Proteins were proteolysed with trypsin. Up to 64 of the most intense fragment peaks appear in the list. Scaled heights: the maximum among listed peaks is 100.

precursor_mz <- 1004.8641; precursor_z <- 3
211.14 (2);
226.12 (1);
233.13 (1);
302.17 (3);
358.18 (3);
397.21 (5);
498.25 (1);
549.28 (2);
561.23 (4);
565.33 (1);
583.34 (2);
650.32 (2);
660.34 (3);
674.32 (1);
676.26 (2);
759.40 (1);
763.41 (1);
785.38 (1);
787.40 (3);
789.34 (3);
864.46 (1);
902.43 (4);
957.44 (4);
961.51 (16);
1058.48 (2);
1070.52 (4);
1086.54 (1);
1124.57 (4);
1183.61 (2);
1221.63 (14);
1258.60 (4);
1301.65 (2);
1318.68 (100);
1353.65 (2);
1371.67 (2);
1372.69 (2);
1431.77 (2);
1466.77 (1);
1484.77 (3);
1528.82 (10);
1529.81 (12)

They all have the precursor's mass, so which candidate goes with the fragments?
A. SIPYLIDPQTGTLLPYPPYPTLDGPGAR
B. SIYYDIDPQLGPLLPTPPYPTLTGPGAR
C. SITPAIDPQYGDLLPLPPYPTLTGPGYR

Option: C; peptide: SITPAIDPQYGDLLPLPPYPTLTGPGYR. Matches (b and y ions) = 0 for A, 0 for B and 16 for C.

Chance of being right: 0.99
Peak annotations: 226.12 (int(PQ)) | 302.17 (b3) | 358.18 (int(PPY)) | 397.21 (int(PAID)) | 549.28 (y5) | 561.23 (int(PQYGD)) | 565.33 (b6-H2O) | 583.34 (b6) | 650.32 (y6) | 674.32 (int(PQYGDL)) | 763.41 (y7) | 864.46 (y8) | 961.51 (y9) | 1086.54 (b10) | 1124.57 (y10) | 1221.63 (y11) | 1258.60 (b12) | 1301.65 (y12-NH3) | 1318.68 (y12) | 1371.67 (b13) | 1431.77 (y13) | 1484.77 (b14) | 1528.82 (y14)